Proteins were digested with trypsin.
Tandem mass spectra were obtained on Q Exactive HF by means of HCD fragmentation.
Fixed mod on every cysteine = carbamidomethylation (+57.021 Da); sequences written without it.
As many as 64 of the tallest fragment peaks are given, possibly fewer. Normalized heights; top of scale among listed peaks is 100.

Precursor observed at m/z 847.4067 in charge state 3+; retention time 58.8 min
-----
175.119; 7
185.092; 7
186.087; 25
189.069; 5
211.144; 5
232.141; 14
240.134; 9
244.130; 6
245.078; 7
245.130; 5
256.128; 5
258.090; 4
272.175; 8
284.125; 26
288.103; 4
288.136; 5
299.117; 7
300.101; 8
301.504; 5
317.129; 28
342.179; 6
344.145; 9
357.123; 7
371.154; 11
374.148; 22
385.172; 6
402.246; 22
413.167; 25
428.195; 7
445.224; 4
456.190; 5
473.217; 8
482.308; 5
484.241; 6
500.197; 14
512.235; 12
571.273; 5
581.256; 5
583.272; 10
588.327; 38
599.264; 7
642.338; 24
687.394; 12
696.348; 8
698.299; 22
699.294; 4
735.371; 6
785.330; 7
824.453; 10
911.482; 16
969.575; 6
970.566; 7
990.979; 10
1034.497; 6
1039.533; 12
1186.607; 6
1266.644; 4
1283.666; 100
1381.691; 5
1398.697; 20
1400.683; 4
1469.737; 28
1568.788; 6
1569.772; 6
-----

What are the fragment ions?
175.119 y1; 232.141 y2; 402.246 y4; 588.327 y5; 687.394 y6; 824.453 y7; 911.482 y8; 1039.533 y9; 1186.607 y10; 1283.666 y11; 642.338 y11++; 1398.697 y12; 1469.737 y13; 735.371 y13++; 1568.788 y14; 990.979 y18++; 1034.497 y19++; 186.087 b2; 317.129 b3; 374.148 b4; 473.217 b5; 1266.644 y11-NH3; 299.117 b3-H2O; 300.101 b3-NH3; 357.123 b4-NH3; 456.190 b5-NH3; 445.224 a5; 185.092 SP internal; 189.069 MG internal; 244.130 GVS internal; 245.078 DE internal; 245.130 PF internal; 256.128 SPA internal; 284.125 PAD internal; 288.136 MGV internal; 344.145 DEV internal; 371.154 SPAD internal; 413.167 PADE internal; 512.235 PADEV internal; 583.272 PADEVA internal; 696.348 PFQSHV internal

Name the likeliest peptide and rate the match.
NAMGVSPADEVADPFQSHVWGLGR (confidence 99%)

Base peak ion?
The ion at m/z 1283.666 is y11, corresponding to the last 11 residues (PFQSHVWGLGR), charge 1+.

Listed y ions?
y1, y2, y4, y5, y6, y7, y8, y9, y10, y11, y12, y13, y14, y18 and y19.